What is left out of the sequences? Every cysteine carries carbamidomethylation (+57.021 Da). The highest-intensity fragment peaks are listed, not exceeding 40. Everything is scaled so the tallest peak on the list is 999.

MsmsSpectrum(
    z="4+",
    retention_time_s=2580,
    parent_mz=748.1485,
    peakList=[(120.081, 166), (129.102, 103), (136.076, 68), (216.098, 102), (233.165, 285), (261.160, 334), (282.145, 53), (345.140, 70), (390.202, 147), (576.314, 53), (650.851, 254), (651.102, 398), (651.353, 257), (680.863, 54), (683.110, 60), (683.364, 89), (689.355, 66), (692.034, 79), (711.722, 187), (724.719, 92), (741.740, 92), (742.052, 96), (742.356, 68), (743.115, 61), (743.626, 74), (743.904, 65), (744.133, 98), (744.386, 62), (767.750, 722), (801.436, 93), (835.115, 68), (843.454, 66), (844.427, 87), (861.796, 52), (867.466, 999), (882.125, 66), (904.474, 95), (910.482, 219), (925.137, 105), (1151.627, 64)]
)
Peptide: LFEPTTPAPPLRPPDSLSRAPAEFPSAK
Assignment confidence: strong, 90%
Mods: none | Theoretical neutral mass: 2988.5709 Da | Precursor error: -2.0 ppm | Share of listed intensity explained: 75%
Fragment matches: 680.863 (y13++) | 711.722 (y20+++) | 767.750 (y22+++) | 801.436 (y23+++) | 835.115 (y24+++) | 867.466 (y25+++) | 650.851 (y25++++) | 910.482 (y26+++) | 683.110 (y26++++) | 261.160 (b2) | 390.202 (b3) | 689.355 (b6) | 129.102 (y1-H2O) | 904.474 (y17-H2O++) | 233.165 (a2) | 120.081 (imm. F) | 651.102 (y25++++ isotope) | 651.353 (y25++++ 2nd isotope) | 683.364 (y26++++ isotope)

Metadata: Conditions of this sample: run type: standard. Fragmentation by HCD. Sample: chemically synthesised peptides.